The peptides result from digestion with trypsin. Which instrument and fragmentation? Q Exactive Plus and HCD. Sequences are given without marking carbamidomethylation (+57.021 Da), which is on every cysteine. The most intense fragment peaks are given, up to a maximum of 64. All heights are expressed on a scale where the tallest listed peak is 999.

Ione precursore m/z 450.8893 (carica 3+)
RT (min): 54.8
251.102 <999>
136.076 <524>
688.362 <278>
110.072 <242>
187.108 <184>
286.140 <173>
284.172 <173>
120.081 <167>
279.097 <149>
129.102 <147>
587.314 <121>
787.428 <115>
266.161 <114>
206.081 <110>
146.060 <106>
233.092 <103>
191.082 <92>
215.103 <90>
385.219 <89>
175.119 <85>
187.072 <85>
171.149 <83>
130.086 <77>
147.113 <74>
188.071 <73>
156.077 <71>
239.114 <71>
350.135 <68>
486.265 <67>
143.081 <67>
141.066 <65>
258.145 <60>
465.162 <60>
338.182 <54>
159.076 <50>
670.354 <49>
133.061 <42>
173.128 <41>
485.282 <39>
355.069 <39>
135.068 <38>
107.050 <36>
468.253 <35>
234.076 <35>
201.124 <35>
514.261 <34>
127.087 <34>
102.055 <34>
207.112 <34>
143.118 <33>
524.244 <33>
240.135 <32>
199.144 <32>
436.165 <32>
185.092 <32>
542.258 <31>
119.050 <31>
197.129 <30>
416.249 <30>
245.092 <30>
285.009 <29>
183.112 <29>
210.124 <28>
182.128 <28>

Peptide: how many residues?
It contains 12 residues.

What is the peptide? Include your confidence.
DYADVVTTTTHK - 0.99

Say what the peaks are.
m/z 147.11: y1
m/z 284.17: y2
m/z 385.22: y3
m/z 486.27: y4
m/z 587.31: y5
m/z 688.36: y6
m/z 787.43: y7
m/z 279.10: b2
m/z 350.14: b3
m/z 465.16: b4
m/z 129.10: y1-H2O
m/z 130.09: y1-NH3
m/z 266.16: y2-H2O
m/z 468.25: y4-H2O
m/z 670.35: y6-H2O
m/z 251.10: a2
m/z 159.08: AD-CO internal
m/z 171.15: VV-CO internal
m/z 173.13: VT-CO internal
m/z 183.11: VT-H2O internal
m/z 187.07: AD internal
m/z 187.11: DV-CO internal
m/z 199.14: VV internal
m/z 201.12: VT internal
m/z 215.10: DV internal
m/z 239.11: TH internal
m/z 286.14: ADV internal
m/z 110.07: imm. H
m/z 136.08: imm. Y